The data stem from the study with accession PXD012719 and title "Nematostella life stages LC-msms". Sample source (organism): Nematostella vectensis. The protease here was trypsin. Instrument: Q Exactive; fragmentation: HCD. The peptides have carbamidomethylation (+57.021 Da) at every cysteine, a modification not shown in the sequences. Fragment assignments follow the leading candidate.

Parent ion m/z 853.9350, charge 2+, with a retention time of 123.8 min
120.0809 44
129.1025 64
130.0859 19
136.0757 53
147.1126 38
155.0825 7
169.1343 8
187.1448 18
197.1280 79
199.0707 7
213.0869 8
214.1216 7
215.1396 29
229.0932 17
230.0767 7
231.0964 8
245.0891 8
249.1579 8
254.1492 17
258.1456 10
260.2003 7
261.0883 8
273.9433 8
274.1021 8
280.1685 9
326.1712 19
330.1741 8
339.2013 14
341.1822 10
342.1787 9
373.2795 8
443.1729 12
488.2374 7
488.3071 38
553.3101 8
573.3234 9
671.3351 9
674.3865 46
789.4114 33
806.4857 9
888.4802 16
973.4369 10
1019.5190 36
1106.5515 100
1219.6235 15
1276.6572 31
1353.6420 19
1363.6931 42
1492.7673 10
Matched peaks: 147.1126 is y1 +K | 373.2795 is y3 +LI | 488.3071 is y4 +D | 674.3865 is y5 +W | 789.4114 is y6 +D | 888.4802 is y7 +V | 1019.5190 is y8 +M | 1106.5515 is y9 +S | 1276.6572 is y11 +GL | 1363.6931 is y12 +S | 215.1396 is b2 +LT | 488.2374 is b5 +ESG | 129.1025 is y1-18 | 130.0859 is y1-17 | 197.1280 is b2-18 | 326.1712 is b3-18 | 187.1448 is a2 | 213.0869 is TE-18 internal | 231.0964 is TE internal | 258.1456 is SGL internal | 274.1021 is ESG internal
Best match: LTESGLSMVDWDLIK
P(correct): 0.99
PTMs: none; Chemical formula: C76H123N17O25S; Calculated mass: 1705.8597 Da; Mass error: -2.5 ppm; Intensity explained: 65%; Protein match: Cytochrome c oxidase assembly protein COX15 homolog (NEMVEDRAFT_v1g82762, A7RII8); Protein positions: 30-44; Organism: Nematostella vectensis; Order not fixed by the main ion series: L1-T2